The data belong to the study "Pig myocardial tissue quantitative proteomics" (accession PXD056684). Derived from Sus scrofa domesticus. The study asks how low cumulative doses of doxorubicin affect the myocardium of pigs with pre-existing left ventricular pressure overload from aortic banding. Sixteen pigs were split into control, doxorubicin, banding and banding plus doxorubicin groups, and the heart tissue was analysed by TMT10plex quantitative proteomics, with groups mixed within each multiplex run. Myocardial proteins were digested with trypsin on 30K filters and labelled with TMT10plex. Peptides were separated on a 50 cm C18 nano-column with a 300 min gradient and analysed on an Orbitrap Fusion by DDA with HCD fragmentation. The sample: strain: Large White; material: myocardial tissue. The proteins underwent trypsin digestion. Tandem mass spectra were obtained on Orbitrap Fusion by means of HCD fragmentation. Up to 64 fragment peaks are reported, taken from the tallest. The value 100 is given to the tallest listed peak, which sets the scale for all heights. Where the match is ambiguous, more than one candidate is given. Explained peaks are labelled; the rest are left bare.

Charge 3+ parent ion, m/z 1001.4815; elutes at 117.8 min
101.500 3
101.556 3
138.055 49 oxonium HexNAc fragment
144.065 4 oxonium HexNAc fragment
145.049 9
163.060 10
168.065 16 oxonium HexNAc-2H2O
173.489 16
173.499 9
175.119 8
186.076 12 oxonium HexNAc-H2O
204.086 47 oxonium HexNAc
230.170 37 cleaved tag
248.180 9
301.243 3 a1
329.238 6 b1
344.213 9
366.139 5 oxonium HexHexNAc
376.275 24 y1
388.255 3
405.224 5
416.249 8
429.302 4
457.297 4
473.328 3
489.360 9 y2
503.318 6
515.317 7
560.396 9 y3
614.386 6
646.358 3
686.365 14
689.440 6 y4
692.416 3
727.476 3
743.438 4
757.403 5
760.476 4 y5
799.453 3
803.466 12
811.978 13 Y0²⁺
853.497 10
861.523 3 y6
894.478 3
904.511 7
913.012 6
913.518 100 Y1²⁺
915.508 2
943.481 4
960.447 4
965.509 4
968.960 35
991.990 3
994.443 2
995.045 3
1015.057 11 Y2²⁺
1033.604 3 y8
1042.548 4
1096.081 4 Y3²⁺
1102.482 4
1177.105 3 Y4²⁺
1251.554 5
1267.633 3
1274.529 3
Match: [TMT6plex]-VN[Glycan:HexNAc2Hex6]FTATAEALK[TMT6plex] isolated at M+1 (0.90)
Chemical formula: C120[13C]8H211N17[15N]2O61; Calculated mass: 3000.4202 Da; Matched intensity: 57%; Bonds covered: 8 of 10; Observed mass: 3001.423 Da (M+1 peak); Order taken from the database: N2-F3, T4-A5